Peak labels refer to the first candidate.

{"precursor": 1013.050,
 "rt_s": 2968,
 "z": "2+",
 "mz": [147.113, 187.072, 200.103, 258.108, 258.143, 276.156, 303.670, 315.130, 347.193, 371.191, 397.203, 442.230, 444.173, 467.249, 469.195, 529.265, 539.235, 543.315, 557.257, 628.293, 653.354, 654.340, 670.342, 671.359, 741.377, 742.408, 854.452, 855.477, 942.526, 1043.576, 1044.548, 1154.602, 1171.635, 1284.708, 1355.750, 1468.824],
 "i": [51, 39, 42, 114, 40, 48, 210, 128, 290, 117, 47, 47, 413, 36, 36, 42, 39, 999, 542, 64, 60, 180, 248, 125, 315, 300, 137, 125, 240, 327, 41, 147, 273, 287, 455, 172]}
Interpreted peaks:
543.315  y5
557.257  b5
1355.750  y13
444.173  b4
1043.576  y10
741.377  b7
347.193  y3
1284.708  y12
1171.635  y11
670.342  b6
654.340  y6-NH3
1154.602  y11-NH3
315.130  b3
371.191  int QEL
258.108  int QE
147.113  y1
276.156  y2
442.230  int AQEL
200.103  int AQ
529.265  a5
258.143  y2-H2O
187.072  b2
Matches:
  DAQELIALQASLTQPVAEK (prob. 99%)
Molecular formula: C88H149N23O31
Explained intensity: 76%
Precursor neutral mass: 2024.085 Da

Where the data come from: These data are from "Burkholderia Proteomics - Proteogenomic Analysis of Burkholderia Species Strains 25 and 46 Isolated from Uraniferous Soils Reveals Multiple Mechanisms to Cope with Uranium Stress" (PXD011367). The sample was sourced from Burkholderia sp. H5.7(2011). The sample: strain: SRS-46; genome: SAMN08567954; material: cells; treatment: untreated (no uranium); dose: 0 µM uranium; time: 1 day; medium: 4 M medium with 0.04% yeast extract. Peptides were produced with trypsin as the protease. Instrument | Q Exactive.